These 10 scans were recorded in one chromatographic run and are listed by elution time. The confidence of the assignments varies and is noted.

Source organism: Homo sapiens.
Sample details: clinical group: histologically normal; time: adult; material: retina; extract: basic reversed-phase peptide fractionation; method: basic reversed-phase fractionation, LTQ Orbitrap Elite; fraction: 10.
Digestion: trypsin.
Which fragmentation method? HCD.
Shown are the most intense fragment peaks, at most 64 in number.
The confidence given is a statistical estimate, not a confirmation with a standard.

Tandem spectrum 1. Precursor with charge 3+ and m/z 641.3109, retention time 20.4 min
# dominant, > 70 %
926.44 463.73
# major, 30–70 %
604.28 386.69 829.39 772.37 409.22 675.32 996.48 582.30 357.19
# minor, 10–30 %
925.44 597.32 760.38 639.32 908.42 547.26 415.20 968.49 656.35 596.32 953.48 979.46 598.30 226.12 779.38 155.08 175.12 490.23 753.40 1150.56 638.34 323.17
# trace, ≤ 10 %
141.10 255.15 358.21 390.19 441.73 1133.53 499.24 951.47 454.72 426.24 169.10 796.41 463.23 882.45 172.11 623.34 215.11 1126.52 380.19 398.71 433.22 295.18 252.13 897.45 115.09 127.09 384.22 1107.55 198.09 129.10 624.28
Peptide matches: {"RAEPQGR(cit)EAPGPAGGGGGGSR": "high"}
Elemental formula: C76H124N30O29
Explained intensity: 77%
Source protein: Telomerase RNA component interacting RNase (TRIR, Q9BQ61)
Order not fixed by the main ion series: R1-E3, P4-Q5, G17-S20
Peak identities: 127.09 (internal PG-CO), 141.10 (internal AP-CO), 155.08 (internal PG), 169.10 (internal AP), 175.12 (y1), 215.11 (internal GR(cit)), 226.12 (internal PQ), 252.13 (internal PGP), 323.17 (internal APGP), 357.19 (b3), 380.19 (internal PGPAG), 386.69 (y10(2+)), 390.19 (b7-NH3(2+)), 398.71 (b7(2+)), 415.20 (y11(2+)), 433.22 (y5), 454.72 (b8-NH3(2+)), 463.23 (b8(2+)), 463.73 (y12(2+)), 490.23 (y6), 499.24 (y13(2+)), 547.26 (y7), 582.30 (b5), 604.28 (y8), 639.32 (b6), 675.32 (y9), 772.37 (y10), 779.38 (b7-NH3), 796.41 (b7), 829.39 (y11), 897.45 (a8), 908.42 (b8-NH3), 925.44 (b8), 926.44 (y12), 968.49 (a9), 979.46 (b9-NH3), 996.48 (b9), 1126.52 (y14), 1133.53 (b11-NH3), 1150.56 (b11)

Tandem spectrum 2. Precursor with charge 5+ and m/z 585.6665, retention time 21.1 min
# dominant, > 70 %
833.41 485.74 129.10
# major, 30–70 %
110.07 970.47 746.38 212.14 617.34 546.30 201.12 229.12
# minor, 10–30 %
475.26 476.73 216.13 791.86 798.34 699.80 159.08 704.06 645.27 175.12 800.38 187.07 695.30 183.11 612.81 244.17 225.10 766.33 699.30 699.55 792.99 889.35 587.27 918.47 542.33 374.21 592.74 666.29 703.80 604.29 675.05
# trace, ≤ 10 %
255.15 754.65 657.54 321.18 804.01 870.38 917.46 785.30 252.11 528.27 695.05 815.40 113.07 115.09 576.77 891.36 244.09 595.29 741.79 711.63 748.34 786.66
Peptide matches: {"IDASKNEEDEGHSN(deam)SSPRHSEAATAQR": "medium", "IDASKNEEDEGHSNSSPR(cit)HSEAATAQR": "very low", "IDASKN(deam)EEDEGHSNSSPRHSEAATAQR": "very low"}
Positional isomers that this scan does not fully resolve.
Source protein: Heterogeneous nuclear ribonucleoprotein D0 (HNRNPD, Q14103)
Peak identities, taking the likeliest candidate: 110.07 (immonium H), 159.08 (internal AS), 175.12 (y1), 187.07 (internal DA), 201.12 (a2), 216.13 (internal SK), 225.10 (internal HS), 229.12 (b2), 244.09 (internal NE), 374.21 (y3), 475.26 (y4), 476.73 (y9-H2O(2+)), 485.74 (y9(2+)), 546.30 (y5), 617.34 (y6), 746.38 (y7), 748.34 (y14-NH3(2+)), 791.86 (y15-NH3(2+)), 800.38 (y15(2+)), 804.01 (y22(3+)), 815.40 (y8-H2O), 833.41 (y8), 870.38 (b8-NH3), 891.36 (b17-NH3(2+)), 970.47 (y9)

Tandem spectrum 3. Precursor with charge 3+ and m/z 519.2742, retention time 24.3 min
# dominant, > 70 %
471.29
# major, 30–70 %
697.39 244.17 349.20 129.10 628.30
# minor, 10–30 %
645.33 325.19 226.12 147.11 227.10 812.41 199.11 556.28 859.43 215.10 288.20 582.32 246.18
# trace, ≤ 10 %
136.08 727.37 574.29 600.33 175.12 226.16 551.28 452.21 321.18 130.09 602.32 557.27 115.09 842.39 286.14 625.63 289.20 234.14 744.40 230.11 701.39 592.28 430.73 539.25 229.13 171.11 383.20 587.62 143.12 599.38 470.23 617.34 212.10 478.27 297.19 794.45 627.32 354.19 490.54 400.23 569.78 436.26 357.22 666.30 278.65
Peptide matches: {"KN(deam)RSSAVDPEPQVK": "fairly high", "KNR(cit)SSAVDPEPQVK": "very low"}
Positional isomers that this scan does not fully resolve.
Elemental formula: C65H110N20O24
Explained intensity: 72%
Source protein: Heterochromatin protein 1-binding protein 3 (HP1BP3, Q5SSJ5)
Order not fixed by the main ion series: K1-R3, P11-Q12
Peak identities, taking the likeliest candidate: 129.10 (y1-H2O), 130.09 (y1-NH3), 143.12 (internal AV-CO), 147.11 (y1), 171.11 (internal AV), 215.10 (internal VD), 226.12 (b2-H2O), 227.10 (b2-NH3), 246.18 (y2), 278.65 (b5-H2O(2+)), 286.14 (internal AVD), 325.19 (internal PQV), 349.20 (y6(2+)), 383.20 (b3-NH3), 400.23 (b3), 452.21 (internal PEPQ), 470.23 (b4-NH3), 471.29 (y4), 551.28 (internal PEPQV), 556.28 (b5-H2O), 557.27 (b5-NH3), 574.29 (b5), 582.32 (y5-H2O), 600.33 (y5), 617.34 (a6), 627.32 (b6-H2O), 628.30 (b6-NH3), 645.33 (b6), 697.39 (y6), 727.37 (b7-NH3), 744.40 (b7), 812.41 (y7), 859.43 (b8)

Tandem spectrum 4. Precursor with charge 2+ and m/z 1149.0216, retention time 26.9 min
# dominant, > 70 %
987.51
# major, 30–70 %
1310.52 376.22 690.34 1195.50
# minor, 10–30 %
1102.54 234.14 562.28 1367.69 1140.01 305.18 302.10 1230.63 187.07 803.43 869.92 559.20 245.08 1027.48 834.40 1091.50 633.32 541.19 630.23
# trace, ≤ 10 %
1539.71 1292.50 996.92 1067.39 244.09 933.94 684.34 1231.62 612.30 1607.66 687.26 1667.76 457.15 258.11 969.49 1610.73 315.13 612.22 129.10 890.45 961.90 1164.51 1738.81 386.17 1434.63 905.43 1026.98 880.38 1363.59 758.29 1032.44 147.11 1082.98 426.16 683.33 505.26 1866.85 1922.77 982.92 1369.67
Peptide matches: {"DEGEGAAGAGDHKDPSLGAGEAASK": "high"}
Elemental formula: C92H145N29O40
Explained intensity: 85%
Source protein: A-kinase anchor protein 12 (AKAP12, Q02952)
Order not fixed by the main ion series: G10-D11
Peak identities: 129.10 (y1-H2O), 147.11 (y1), 187.07 (internal EG), 234.14 (y2), 244.09 (internal GEG), 245.08 (b2), 258.11 (internal EGA), 302.10 (b3), 305.18 (y3), 315.13 (internal GEGA), 376.22 (y4), 505.26 (y5), 541.19 (b6-H2O), 559.20 (b6), 562.28 (y6), 612.22 (b7-H2O), 630.23 (b7), 633.32 (y7), 684.34 (y14(2+)), 687.26 (b8), 690.34 (y8), 758.29 (b9), 803.43 (y9), 834.40 (y18(2+)), 869.92 (y19(2+)), 890.45 (y10), 905.43 (y20(2+)), 933.94 (y21(2+)), 969.49 (y11-H2O), 987.51 (y11), 996.92 (b22(2+)), 1026.98 (y23(2+)), 1027.48 (y23(2+) 13C), 1032.44 (b23(2+)), 1067.39 (b12), 1082.98 (y24-NH3(2+)), 1091.50 (y24(2+)), 1102.54 (y12), 1140.01 (prec-H2O(2+)), 1195.50 (b13), 1230.63 (y13), 1292.50 (b14-H2O), 1310.52 (b14), 1367.69 (y14), 1738.81 (y19)

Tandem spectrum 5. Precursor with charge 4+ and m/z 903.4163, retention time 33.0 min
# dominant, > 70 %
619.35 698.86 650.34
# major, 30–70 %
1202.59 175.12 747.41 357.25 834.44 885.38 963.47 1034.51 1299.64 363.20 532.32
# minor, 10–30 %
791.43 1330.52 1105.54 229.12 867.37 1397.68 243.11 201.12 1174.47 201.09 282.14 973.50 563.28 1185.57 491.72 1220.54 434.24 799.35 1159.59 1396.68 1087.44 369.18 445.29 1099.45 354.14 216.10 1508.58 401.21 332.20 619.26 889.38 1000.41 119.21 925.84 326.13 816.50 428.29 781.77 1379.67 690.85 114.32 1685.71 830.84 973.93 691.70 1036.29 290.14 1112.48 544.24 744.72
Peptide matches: {"EVAENQQNQSSDPEEEKGSQPPPAAESQSSLR(cit)R": "high"}
Elemental formula: C145H232N46O62
Explained intensity: 63%
Source protein: Band 4.1-like protein 2 (EPB41L2, O43491)
Order not fixed by the main ion series: E1-V2, A3-Q7, N8-E15, E16-G18, S19-Q20
Peak identities: 175.12 (y1), 201.09 (internal AE), 201.12 (a2), 216.10 (internal QS), 229.12 (b2), 243.11 (internal NQ), 282.14 (b3-H2O), 332.20 (y2), 363.20 (internal PPPA), 369.18 (internal PAAE), 401.21 (internal KGSQ), 434.24 (internal PPPAA), 445.29 (y3), 532.32 (y4), 563.28 (internal PPPAAE), 619.35 (y5), 650.34 (y12(2+)), 698.86 (y13(2+)), 747.41 (y6), 799.35 (b7), 834.44 (y7), 963.47 (y8), 1000.41 (b18(2+)), 1034.51 (y9), 1099.45 (b20-NH3(2+)), 1105.54 (y10), 1185.57 (y11-NH3), 1202.59 (y11), 1299.64 (y12), 1379.67 (y13-NH3), 1685.71 (b15)

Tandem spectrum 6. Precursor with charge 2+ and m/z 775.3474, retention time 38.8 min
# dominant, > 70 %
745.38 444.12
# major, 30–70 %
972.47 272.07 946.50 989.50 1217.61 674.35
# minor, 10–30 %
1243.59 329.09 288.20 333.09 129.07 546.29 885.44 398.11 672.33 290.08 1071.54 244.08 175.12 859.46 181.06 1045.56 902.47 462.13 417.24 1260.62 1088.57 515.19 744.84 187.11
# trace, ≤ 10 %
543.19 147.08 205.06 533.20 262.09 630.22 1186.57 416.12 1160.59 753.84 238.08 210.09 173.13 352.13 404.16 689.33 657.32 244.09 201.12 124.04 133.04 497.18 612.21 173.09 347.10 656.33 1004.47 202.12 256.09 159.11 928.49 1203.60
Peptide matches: {"EC(cam)GDVSR(cit)AQEELR": "high"}
Elemental formula: C60H100N20O26S
Explained intensity: 67%
Order not fixed by the main ion series: E1-C2
Peak identities: 133.04 (immonium C(cam)), 159.11 (internal VS-CO), 175.12 (y1), 187.11 (internal VS), 262.09 (a2), 272.07 (b2-H2O), 288.20 (y2), 290.08 (b2), 329.09 (b3-H2O), 333.09 (internal C(cam)GD), 347.10 (b3), 417.24 (y3), 444.12 (b4-H2O), 462.13 (b4), 543.19 (b5-H2O), 546.29 (y4), 630.22 (b6-H2O), 656.33 (y5-H2O), 657.32 (y5-NH3), 674.35 (y5), 745.38 (y6), 885.44 (y7-NH3), 902.47 (y7), 972.47 (y8-NH3), 989.50 (y8), 1071.54 (y9-NH3), 1088.57 (y9), 1186.57 (y10-NH3), 1203.60 (y10), 1243.59 (y11-NH3), 1260.62 (y11)

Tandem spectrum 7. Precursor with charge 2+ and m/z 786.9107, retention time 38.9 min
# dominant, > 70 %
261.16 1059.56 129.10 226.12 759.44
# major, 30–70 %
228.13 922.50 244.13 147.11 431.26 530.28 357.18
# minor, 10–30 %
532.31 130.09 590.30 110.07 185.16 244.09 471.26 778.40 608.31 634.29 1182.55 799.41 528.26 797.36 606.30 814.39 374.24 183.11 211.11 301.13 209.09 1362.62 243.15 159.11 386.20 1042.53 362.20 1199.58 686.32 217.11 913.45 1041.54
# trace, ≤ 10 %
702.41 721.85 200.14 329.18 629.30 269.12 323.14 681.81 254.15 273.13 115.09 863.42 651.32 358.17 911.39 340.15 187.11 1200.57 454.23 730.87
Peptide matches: {"LNER(cit)HYGGLTGLNK": "high"}
Elemental formula: C68H109N21O22
Explained intensity: 71%
Order not fixed by the main ion series: L1-N2, G8-L9
Peak identities: 110.07 (immonium H), 129.10 (y1-H2O), 130.09 (y1-NH3), 147.11 (y1), 200.14 (a2), 211.11 (b2-NH3), 228.13 (b2), 243.15 (y2-H2O), 244.09 (internal NE), 244.13 (y2-NH3), 261.16 (y2), 273.13 (internal HY-CO), 301.13 (internal HY), 329.18 (a3), 340.15 (b3-NH3), 357.18 (b3), 374.24 (y3), 386.20 (internal TGLN), 431.26 (y4), 530.28 (y10(2+)), 532.31 (y5), 634.29 (b5-NH3), 651.32 (b5), 702.41 (y7), 721.85 (y13-NH3(2+)), 759.44 (y8), 778.40 (prec-NH3(2+)), 797.36 (b6-NH3), 814.39 (b6), 922.50 (y9), 1041.54 (y10-H2O), 1042.53 (y10-NH3), 1059.56 (y10), 1182.55 (b11-NH3), 1199.58 (b11)

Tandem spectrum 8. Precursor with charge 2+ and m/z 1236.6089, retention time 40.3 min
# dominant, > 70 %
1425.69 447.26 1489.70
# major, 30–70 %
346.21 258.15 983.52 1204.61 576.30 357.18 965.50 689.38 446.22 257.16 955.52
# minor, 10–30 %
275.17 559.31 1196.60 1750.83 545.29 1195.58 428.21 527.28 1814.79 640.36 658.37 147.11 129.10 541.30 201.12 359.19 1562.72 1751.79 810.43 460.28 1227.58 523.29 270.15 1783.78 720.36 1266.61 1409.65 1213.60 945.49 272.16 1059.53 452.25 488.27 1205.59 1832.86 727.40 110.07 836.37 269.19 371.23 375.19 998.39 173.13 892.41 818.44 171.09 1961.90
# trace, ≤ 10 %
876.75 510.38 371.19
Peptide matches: {"LSSSLAVSTHPDAM(ox)NQQLETAQK": "high"}
Elemental formula: C102H170N30O39S
Explained intensity: 69%
Source protein: Dystonin (DST, Q03001)
Order not fixed by the main ion series: L1-S2, S8-H10, P11-M14, N15-Q17
Peak identities: 110.07 (immonium H), 129.10 (y1-H2O), 147.11 (y1), 173.13 (a2), 201.12 (b2), 257.16 (y2-H2O), 258.15 (y2-NH3), 270.15 (b3-H2O), 272.16 (internal SLA), 275.17 (y2), 346.21 (y3), 357.18 (b4-H2O), 359.19 (internal SSLA), 371.19 (internal QLE), 371.23 (internal SLAV), 375.19 (b4), 447.26 (y4), 460.28 (a5), 488.27 (b5), 541.30 (b6-H2O), 559.31 (b6), 576.30 (y5), 640.36 (b7-H2O), 658.37 (b7), 689.38 (y6), 727.40 (b8-H2O), 892.41 (b17(2+)), 955.52 (a10), 965.50 (b10-H2O), 983.52 (b10), 1059.53 (y9), 1204.61 (prec-CH4SO(2+)), 1425.69 (y13-CH4SO), 1489.70 (y13), 1750.83 (y16-CH4SO)

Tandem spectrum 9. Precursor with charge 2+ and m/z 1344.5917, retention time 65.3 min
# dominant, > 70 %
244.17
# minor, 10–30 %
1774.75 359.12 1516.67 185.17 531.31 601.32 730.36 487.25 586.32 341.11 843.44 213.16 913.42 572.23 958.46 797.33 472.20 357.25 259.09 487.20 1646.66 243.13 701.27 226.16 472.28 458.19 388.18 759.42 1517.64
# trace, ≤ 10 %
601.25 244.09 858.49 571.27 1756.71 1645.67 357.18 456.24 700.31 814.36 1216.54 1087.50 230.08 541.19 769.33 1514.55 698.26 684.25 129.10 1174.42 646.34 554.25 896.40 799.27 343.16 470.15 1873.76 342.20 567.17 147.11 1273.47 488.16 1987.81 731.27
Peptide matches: {"VLENDENVEEGNEEEDLEEDIPK at M+1": "fairly high"}
Elemental formula: C110H171N27O51
Explained intensity: 69%
Source protein: Zinc finger protein DPF3 (DPF3, Q92784)
Order not fixed by the main ion series: V1-L2, G11-E13
Peak identities: 129.10 (y1-H2O), 147.11 (y1), 185.17 (a2), 213.16 (b2), 226.16 (y2-H2O), 230.08 (internal ND), 243.13 (internal LE), 244.09 (internal EN), 244.17 (y2), 259.09 (internal EE), 341.11 (internal END-H2O), 342.20 (b3), 343.16 (internal ENV), 357.18 (internal LEN), 357.25 (y3), 359.12 (internal END), 456.24 (b4), 458.19 (internal DENV), 472.20 (internal LEND), 472.28 (y4), 487.20 (internal EEDL), 488.16 (internal ENDE), 554.25 (b5-NH3), 571.27 (b5), 601.32 (y5), 700.31 (b6), 730.36 (y6), 797.33 (b7-NH3), 814.36 (b7), 843.44 (y7), 896.40 (b8-NH3), 913.42 (b8), 958.46 (y8), 1087.50 (y9), 1216.54 (y10), 1516.67 (y13), 1756.71 (y15-H2O), 1774.75 (y15)

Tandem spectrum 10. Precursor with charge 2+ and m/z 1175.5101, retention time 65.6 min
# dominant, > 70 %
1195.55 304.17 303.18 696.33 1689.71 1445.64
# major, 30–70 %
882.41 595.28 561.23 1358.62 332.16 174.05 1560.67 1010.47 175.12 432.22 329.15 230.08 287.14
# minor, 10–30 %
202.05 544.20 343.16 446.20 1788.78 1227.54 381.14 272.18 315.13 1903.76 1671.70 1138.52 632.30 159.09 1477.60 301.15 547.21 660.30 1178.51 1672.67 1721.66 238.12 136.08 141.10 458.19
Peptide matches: {"(ac)-YLNDLEDSYGQQWTYEQR": "fairly high"}
Elemental formula: C104H144N26O37
Explained intensity: 58%
Source protein: Sodium/potassium-transporting ATPase subunit alpha-4 (ATP1A4, Q13733)
Order not fixed by the main ion series: Y1-L5
Peak identities: 136.08 (immonium Y), 159.09 (immonium W), 175.12 (y1), 230.08 (internal ND), 301.15 (b2-H2O), 303.18 (y2), 343.16 (internal LND), 432.22 (y3), 595.28 (y4), 696.33 (y5), 882.41 (y6), 1010.47 (y7), 1138.52 (y8), 1195.55 (y9), 1358.62 (y10), 1445.64 (y11), 1560.67 (y12), 1671.70 (y13-H2O), 1689.71 (y13)